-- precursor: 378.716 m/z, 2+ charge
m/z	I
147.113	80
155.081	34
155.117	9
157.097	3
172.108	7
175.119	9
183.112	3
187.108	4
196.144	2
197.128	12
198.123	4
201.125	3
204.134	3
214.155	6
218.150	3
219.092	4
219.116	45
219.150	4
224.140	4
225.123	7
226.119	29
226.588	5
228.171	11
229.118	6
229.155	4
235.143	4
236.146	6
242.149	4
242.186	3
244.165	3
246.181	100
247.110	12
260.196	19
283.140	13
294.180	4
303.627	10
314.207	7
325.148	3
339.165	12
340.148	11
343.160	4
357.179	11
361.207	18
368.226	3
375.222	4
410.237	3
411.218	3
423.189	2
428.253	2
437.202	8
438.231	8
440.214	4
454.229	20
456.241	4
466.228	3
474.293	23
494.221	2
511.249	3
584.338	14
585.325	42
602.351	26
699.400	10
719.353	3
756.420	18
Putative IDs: unassigned
Observed mass: 755.417 Da

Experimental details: The origin of the sample is Homo sapiens. Conditions of this sample: material: cells; extract: streptavidin pull-down of biotinylated proteins. The proteins underwent trypsin digestion. Spectra were acquired on Q Exactive HF. The software merged each recognised isotope cluster into one peak at charge 1.